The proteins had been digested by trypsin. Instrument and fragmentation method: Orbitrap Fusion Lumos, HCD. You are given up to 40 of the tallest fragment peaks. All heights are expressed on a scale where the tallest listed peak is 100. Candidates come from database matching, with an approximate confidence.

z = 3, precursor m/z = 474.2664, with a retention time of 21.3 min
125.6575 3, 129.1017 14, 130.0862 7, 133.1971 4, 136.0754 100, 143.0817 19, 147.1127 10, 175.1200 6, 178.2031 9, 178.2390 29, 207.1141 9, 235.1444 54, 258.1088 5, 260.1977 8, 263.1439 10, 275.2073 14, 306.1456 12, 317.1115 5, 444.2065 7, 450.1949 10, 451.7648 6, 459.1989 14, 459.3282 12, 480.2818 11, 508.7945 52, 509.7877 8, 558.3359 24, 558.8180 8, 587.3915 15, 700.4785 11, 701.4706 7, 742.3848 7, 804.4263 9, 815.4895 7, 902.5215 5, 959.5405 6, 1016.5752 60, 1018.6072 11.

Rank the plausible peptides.
1. AAYVGGSDLQALKK, probability 99%

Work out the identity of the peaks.
y_1-H2O 129.1017, y_1-NH3 130.0862, Imm-Y 136.0754, b_2 143.0817, y_1 147.1127, y_2 275.2073, b_3 306.1456, int(GGSD) 317.1115, int(SDLQ) 444.2065, y_8^2+ 451.7648, y_4 459.3282, y_9^2+ 480.2818, y_10^2+ 508.7945, y_5 587.3915, y_6 700.4785, y_7 815.4895, y_8 902.5215, y_9 959.5405, y_10 1016.5752

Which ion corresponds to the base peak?
Ion: Imm-Y. m/z: 136.0754. Corresponds to the immonium ion of tyrosine.